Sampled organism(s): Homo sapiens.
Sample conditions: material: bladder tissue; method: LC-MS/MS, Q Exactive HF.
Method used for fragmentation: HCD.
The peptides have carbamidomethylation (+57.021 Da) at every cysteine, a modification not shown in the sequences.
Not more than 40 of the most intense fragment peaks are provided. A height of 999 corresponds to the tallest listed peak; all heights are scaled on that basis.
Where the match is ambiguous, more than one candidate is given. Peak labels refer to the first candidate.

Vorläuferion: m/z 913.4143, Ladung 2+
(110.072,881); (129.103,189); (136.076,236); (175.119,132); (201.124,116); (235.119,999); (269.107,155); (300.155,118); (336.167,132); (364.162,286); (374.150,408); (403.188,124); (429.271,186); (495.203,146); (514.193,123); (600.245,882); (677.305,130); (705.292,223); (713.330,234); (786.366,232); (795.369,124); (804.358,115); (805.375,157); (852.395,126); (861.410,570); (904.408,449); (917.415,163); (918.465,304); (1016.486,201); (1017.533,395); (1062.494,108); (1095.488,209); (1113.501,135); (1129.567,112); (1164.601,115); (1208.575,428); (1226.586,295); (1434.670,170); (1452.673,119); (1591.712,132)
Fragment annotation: immonium H 110.072, immonium Y 136.076, int IS 201.124, b2 235.119, int HM 269.107, int PEH 364.162, y3 374.150, b3-H2O 403.188, int PEHM 495.203, int PWDD 514.193, y5 600.245, y6 713.330, b13-H2O²⁺ 786.366, b13²⁺ 795.369, precursor-H2O²⁺ 904.408, y9 1062.494, b9-H2O 1095.488, b9 1113.501, b10-H2O 1208.575, b10 1226.586, b12-H2O 1434.670, b12 1452.673, y13 1591.712
Assignment: HPWDDISYVLPEHMS
Confidence: fairly high, 90%
Mods: none | Elemental formula: C83H116N20O25S | Precursor mass error: -0.0 ppm | Intensity explained: 67% | Precursor neutral mass: 1824.814 Da | Order not shown by the fragments: H1-P2, W3-I6, S7-V9, P11-E12, M14-S15
Probably mixed in: HQVYPEYVIQYTTSSKPSVTPSIL (3+), giving y4 429.271, b7 917.415, b8 1016.486, b9 1129.567